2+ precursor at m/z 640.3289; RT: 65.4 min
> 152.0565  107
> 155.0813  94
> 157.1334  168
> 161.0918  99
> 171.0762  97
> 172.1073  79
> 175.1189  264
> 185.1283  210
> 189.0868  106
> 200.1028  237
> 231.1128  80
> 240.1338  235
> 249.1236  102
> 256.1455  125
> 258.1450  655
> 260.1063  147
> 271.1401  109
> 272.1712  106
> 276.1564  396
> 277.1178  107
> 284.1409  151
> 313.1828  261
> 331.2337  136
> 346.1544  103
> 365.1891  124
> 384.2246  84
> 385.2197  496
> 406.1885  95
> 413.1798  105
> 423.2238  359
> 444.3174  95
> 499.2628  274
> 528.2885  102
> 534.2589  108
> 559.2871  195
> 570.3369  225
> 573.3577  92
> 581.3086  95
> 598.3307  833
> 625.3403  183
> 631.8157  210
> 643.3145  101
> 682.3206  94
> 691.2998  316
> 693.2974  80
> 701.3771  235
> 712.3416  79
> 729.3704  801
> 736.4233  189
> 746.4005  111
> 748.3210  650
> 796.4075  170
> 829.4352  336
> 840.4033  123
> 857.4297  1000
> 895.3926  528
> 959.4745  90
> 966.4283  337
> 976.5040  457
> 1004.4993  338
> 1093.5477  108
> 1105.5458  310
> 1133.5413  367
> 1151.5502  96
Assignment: RIDNVMQFEK
Match confidence: confident, 99%
Alternatives: n/a
Modifications: none | Chemical formula: C55H90N16O17S | Calculated mass: 1278.6391 Da | Error: +3.3 ppm | Share of listed intensity explained: 56% | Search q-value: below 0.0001 | From protein: COQ9 C-terminal domain-containing protein (SPO0230, Q5LX28) | Precursor neutral mass: 1278.643 Da
Interpreted peaks: b7+ = 857.4297, b5+ = 598.3307, b6+ = 729.3704, y2-H2O+ = 258.1450, b3+ = 385.2197, a8+ = 976.5040, y2+ = 276.1564, b9+ = 1133.5413, y3+ = 423.2238, b8+ = 1004.4993, a7+ = 829.4352, a9+ = 1105.5458, b4+ = 499.2628, a6+ = 701.3771, a5+ = 570.3369, precursor-NH3++ = 631.8157, int. MQ = 260.1063, b6++ = 365.1891, b7-NH3+ = 840.4033, y4-NH3+ = 534.2589, int. FE = 277.1178, int. FE-CO = 249.1236, b5-NH3+ = 581.3086, y5+ = 682.3206, b6-NH3+ = 712.3416
Probably mixed in: STDNQYEIAIK (2+), giving b2+ = 189.0868, y3+ = 331.2337, y4+ = 444.3174, y5+ = 573.3577, y6+ = 736.4233, y9+ = 1093.5477

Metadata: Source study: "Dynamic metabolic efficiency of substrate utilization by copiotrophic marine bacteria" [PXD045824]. Species listed for the study: Alteromonas macleodii and Ruegeria pomeroyi DSS-3. Sample details: strain: DSS-3; material: cells; medium: glucose + acetate. Proteolysis: trypsin. Instrument = Orbitrap Fusion.